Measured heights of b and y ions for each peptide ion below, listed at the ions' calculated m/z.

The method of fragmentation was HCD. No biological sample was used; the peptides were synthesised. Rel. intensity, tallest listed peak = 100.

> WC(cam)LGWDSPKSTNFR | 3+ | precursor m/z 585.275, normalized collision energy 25
175.12  1 "y1"
322.19  1 "y2"
347.12  23 "b2"
376.71  1 "y6++"
425.23  5 "y7++"
436.23  1 "y3"
460.20  3 "b3"
468.75  13 "y8++"
526.26  13 "y9++"
537.28  2 "y4"
619.30  7 "y10++"
624.31  6 "y5"
647.81  51 "y11++"
704.35  100 "y12++"
752.40  1 "y6"
784.37  48 "y13++"
790.35  1 "b13++"
818.33  1 "b6"
849.46  4 "y7"
936.49  2 "y8"
1051.52  1 "y9"
1294.62  1 "y11"

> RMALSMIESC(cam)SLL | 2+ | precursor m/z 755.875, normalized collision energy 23
132.10  7 "y1"
245.19  35 "y2"
288.15  4 "b2"
332.22  10 "y3"
402.22  17 "b7++"
466.74  47 "b8++"
472.27  15 "b4"
492.25  9 "y4"
510.25  50 "b9++"
559.30  12 "b5"
579.28  100 "y5"
590.27  7 "b10++"
633.79  30 "b11++"
690.33  36 "b12++"
690.34  36 "b6"
708.32  11 "y6"
803.43  73 "b7"
821.41  5 "y7"
932.47  75 "b8"
1019.50  26 "b9"
1179.53  25 "b10"
1266.56  53 "b11"
1379.65  7 "b12"

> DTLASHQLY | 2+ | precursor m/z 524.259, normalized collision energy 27
182.08  84 "y1"
217.08  66 "b2"
295.17  8 "y2"
330.17  22 "b3"
377.18  8 "b7++"
401.20  9 "b4"
416.22  27 "y7++"
423.22  7 "y3"
433.72  4 "b8++"
466.75  2 "y8++"
560.28  14 "y4"
625.29  6 "b6"
647.31  48 "y5"
718.35  100 "y6"
753.35  55 "b7"
831.44  72 "y7"
866.44  71 "b8"

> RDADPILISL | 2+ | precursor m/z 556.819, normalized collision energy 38
132.10  14 "y1"
219.13  35 "y2"
272.14  1 "b2"
278.13  3 "b5++"
332.22  1 "y3"
334.67  1 "b6++"
343.17  2 "b3"
391.21  1 "b7++"
458.20  100 "b4"
555.25  25 "b5"
668.34  65 "b6"
781.42  59 "b7"
894.50  5 "b8"
981.54  1 "b9"

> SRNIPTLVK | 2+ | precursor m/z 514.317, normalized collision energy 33
147.11  55 "y1"
236.14  1 "b4++"
244.14  3 "b2"
246.18  33 "y2"
284.66  9 "b5++"
335.19  11 "b6++"
358.18  7 "b3"
359.27  4 "y3"
391.73  5 "b7++"
441.26  2 "b8++"
460.31  2 "y4"
471.27  24 "b4"
557.37  12 "y5"
568.32  1 "b5"
669.37  71 "b6"
782.45  100 "b7"
784.49  3 "y7"
881.52  34 "b8"

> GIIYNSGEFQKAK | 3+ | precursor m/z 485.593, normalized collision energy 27
147.11  4 "y1"
171.11  19 "b2"
218.15  4 "y2"
284.20  5 "b3"
311.19  1 "y5++"
346.24  3 "y3"
375.71  1 "y6++"
404.22  2 "y7++"
447.74  7 "y8++"
474.30  2 "y4"
504.76  33 "y9++"
586.29  83 "y10++"
621.37  5 "y5"
642.83  100 "y11++"
648.34  1 "b6"
699.37  1 "y12++"
750.41  2 "y6"
807.44  8 "y7"
894.47  13 "y8"
1008.51  15 "y9"
1171.57  2 "y10"

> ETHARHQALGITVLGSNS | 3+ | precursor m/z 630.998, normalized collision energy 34
106.05  6 "y1"
220.09  25 "y2"
231.10  1 "b2"
307.12  4 "y3"
364.15  6 "y4"
366.68  2 "b6++"
368.16  6 "b3"
430.71  20 "b7++"
439.19  2 "b4"
466.23  42 "b8++"
477.23  5 "y5"
522.77  30 "b9++"
551.28  100 "b10++"
595.29  6 "b5"
607.82  63 "b11++"
658.35  99 "b12++"
707.88  34 "b13++"
732.35  8 "b6"
764.42  11 "b14++"
792.93  9 "b15++"
836.45  2 "b16++"
860.41  7 "b7"
931.45  6 "b8"
1044.53  6 "b9"
1101.55  5 "b10"
1214.64  3 "b11"
1315.69  1 "b12"
1414.76  1 "b13"